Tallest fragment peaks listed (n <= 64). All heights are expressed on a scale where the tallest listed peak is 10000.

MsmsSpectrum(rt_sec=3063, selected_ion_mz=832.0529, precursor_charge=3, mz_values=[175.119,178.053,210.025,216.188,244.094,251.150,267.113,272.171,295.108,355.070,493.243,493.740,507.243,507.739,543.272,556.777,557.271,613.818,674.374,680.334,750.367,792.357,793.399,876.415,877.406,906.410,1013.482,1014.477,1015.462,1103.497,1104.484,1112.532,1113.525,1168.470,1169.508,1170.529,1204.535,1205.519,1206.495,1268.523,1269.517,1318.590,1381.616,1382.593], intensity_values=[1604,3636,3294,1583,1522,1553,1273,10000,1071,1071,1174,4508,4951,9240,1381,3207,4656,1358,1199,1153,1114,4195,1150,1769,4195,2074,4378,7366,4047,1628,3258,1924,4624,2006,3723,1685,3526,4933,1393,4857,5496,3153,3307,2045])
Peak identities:
175.119 → y(1)
272.171 → y(2)
792.357 → y(6)
906.410 → y(7)
1168.470 → y(9)
1269.517 → y(10)
1382.593 → y(11)
244.094 → b(2)
876.415 → b(7)
1013.482 → b(8)
507.243 → b(8)++
1112.532 → b(9)
556.777 → b(9)++
1205.519 → y(10)-CH4SO
1103.497 → b(18)-NH3++
Potential peptides:
  DQTIRFDHVITN(+0.98)M(+15.99)NNNYEPR [less likely]
  DQ(+0.98)TIRFDHVITNM(+15.99)NNNYEPR [less likely]

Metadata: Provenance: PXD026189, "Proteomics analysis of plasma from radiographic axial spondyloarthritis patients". The sample derives from Homo sapiens. Plasma proteomics of biologic-naive axial spondyloarthritis patients before and during treatment with the TNF inhibitor adalimumab, sampled at baseline, day 3-5, week 2 and week 14. Patients were classified as responders or non-responders by ASAS20 at week 14 to find markers of treatment effect and response. The sample: material: depleted plasma; treatment: adalimumab; clinical group: axial spondyloarthritis, responder. Enzyme used for proteolysis: trypsin. The measurements were made on Q Exactive HF.